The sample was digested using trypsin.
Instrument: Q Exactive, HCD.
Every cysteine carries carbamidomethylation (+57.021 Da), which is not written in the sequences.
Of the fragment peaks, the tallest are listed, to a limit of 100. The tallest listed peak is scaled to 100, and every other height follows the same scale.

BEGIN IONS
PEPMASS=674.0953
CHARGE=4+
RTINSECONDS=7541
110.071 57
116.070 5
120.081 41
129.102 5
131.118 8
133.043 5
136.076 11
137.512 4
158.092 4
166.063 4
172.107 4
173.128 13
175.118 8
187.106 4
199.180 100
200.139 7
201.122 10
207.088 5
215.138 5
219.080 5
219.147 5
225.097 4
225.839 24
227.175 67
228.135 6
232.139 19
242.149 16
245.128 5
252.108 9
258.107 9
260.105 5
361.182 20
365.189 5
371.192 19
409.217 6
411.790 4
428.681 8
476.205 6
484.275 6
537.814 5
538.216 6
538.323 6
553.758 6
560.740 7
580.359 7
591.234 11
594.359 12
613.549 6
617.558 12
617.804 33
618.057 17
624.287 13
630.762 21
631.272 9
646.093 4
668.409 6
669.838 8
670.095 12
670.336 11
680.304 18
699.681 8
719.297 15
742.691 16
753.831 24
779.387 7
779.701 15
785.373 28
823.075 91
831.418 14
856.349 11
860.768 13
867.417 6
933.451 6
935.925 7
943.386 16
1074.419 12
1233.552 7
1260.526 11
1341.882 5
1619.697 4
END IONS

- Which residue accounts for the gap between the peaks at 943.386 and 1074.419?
  Delta = 131.033; match: methionine (M) (residue mass 131.040).

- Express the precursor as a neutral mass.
  By the relation M = (m/z − 1.00728) × 4, M is 2692.352 Da.

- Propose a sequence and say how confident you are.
  - LLIQELIHNLFVSVMSHQDDEGR (confident, 99%)

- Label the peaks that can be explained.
  110.071 [H immonium] | 120.081 [F immonium] | 158.092 [y(1)-17] | 175.118 [y(1)] | 187.106 [VS internal] | 199.180 [a(2)] | 200.139 [NL-28 internal] | 207.088 [SH-18 internal] | 219.080 [MS internal] | 225.097 [SH internal] | 227.175 [b(2)] | 228.135 [NL internal] | 232.139 [y(2)] | 242.149 [IQ internal] | 252.108 [HN internal] | 258.107 [QE internal] | 361.182 [y(3)] | 365.189 [IHN internal] | 371.192 [IQE internal] | 428.681 [y(7)^2+] | 476.205 [y(4)] | 484.275 [LIQE internal] | 537.814 [b(9)^2+] | 591.234 [y(5)] | 594.359 [b(10)^2+] | 617.558 [y(21)^4+] | 617.804 [y(21)^4+ isotope] | 618.057 [y(21)^4+ 2nd isotope] | 624.287 [y(16)^3+] | 630.762 [y(11)^2+] | 669.838 [prec-17^4+] | 670.095 [prec-17^4+ isotope] | 680.304 [y(12)^2+] | 699.681 [y(18)^3+] | 719.297 [y(6)] | 742.691 [y(19)^3+] | 753.831 [y(13)^2+] | 785.373 [y(20)^3+] | 823.075 [y(21)^3+] | 856.349 [y(7)] | 860.768 [y(22)^3+] | 935.925 [y(16)^2+] | 943.386 [y(8)] | 1074.419 [y(9)] | 1260.526 [y(11)]